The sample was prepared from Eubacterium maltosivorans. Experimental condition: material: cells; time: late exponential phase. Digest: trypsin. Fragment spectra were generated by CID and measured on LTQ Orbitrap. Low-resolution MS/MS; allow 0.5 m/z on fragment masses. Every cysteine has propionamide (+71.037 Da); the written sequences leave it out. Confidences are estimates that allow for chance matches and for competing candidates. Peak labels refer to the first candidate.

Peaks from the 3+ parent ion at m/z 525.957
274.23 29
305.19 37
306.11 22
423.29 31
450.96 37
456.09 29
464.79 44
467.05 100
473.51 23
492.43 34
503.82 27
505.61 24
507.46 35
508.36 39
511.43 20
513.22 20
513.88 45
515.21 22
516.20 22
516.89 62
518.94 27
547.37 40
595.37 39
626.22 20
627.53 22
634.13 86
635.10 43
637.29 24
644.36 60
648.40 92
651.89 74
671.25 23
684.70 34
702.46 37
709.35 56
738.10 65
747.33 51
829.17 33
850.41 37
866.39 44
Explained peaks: [(305.19, "y3"), (547.37, "y5"), (648.40, "y6"), (747.33, "y7"), (467.05, "y9(2+)"), (595.37, "y11(2+)"), (651.89, "y12(2+)"), (709.35, "y13(2+)"), (473.51, "y13(3+)"), (738.10, "y14(2+)"), (492.43, "y14(3+)"), (644.36, "b6"), (464.79, "b9(2+)"), (627.53, "b12-18(2+)"), (274.23, "y5(2+) or b3"), (515.21, "b5 or b10(2+)")]
Proposed peptide: TGDLKEGKVTLETGK
Conf.: 0.99
Backbone bonds with an ion: 9 of 14
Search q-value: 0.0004
Organism: Eubacterium maltosivorans